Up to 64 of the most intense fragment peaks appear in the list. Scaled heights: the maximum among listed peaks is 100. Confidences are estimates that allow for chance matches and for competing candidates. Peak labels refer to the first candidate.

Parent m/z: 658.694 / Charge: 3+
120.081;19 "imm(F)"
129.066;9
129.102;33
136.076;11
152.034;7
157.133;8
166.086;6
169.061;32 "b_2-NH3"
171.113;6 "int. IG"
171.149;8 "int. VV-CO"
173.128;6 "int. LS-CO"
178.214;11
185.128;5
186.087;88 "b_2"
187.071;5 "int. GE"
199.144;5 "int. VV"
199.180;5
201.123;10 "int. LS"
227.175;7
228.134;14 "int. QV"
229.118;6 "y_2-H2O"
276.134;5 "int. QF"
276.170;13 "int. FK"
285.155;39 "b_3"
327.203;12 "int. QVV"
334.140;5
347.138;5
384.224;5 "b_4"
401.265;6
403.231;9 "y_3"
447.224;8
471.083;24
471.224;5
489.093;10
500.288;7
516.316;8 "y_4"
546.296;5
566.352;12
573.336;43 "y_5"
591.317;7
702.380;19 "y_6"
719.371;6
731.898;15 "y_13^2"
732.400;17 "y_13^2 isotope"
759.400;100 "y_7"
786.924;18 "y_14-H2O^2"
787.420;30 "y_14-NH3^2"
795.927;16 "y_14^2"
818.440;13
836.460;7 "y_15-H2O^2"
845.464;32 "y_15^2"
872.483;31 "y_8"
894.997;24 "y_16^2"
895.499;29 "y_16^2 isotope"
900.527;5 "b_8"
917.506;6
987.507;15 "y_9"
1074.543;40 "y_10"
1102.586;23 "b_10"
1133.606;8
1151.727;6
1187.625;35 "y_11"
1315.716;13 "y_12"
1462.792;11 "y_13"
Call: GQVVQFKLSDIGEGIREV
How sure: 99%
Other contenders: none in contention
Formula: C87H144N24O28 | Monoisotopic mass: 1973.0582 Da | Share of listed intensity explained: 77% | Cleavages seen: 14 of 17

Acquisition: Sample source (organism): Homo sapiens. Sample details: extract: HLA-I bound peptides (immunoprecipitation). Was there a digestion step? No, the peptides were measured without protease treatment. MS2 spectra: HCD, acquired on Orbitrap Fusion Lumos.